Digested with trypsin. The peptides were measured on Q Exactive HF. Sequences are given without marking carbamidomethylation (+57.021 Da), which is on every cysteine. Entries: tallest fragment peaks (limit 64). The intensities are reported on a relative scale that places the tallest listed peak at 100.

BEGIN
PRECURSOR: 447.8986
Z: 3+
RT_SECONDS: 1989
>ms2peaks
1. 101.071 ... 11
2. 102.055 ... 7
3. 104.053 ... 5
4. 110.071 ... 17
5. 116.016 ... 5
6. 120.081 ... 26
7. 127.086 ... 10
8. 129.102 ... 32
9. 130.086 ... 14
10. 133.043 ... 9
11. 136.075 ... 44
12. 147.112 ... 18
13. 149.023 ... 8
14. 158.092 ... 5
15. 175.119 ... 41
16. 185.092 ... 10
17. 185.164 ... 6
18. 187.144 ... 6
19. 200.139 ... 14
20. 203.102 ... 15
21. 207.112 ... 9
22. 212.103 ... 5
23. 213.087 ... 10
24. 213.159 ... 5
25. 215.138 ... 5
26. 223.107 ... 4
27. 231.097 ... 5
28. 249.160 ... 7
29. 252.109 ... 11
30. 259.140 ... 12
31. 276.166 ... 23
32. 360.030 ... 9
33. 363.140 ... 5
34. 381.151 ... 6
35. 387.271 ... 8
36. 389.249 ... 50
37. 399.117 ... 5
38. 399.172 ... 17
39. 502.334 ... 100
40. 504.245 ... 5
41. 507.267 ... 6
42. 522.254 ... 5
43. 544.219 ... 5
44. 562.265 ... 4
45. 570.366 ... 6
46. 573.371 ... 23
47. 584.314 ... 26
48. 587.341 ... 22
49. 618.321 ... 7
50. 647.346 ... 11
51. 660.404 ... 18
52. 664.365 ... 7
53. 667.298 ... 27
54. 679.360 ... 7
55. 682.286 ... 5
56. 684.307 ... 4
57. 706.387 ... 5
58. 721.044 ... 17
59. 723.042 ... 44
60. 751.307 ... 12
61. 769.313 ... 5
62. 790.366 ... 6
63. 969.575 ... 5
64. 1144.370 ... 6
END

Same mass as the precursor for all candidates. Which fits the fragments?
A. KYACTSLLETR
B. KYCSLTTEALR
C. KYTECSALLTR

Choose C, KYTECSALLTR. The number of matched b and y ions is 2 for A, 1 for B and 9 for C.

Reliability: almost certain, 99%
Peaks accounted for:
y1: 175.119
y2: 276.166
y3: 389.249
y4: 502.334
y5: 573.371
y6: 660.404
b4: 522.254
b5: 682.286
b6: 769.313
y1-NH3: 158.092
y2-NH3: 259.140
b4-H2O: 504.245
b6-H2O: 751.307
E immonium: 102.055
C(cam) immonium: 133.043
Y immonium: 136.075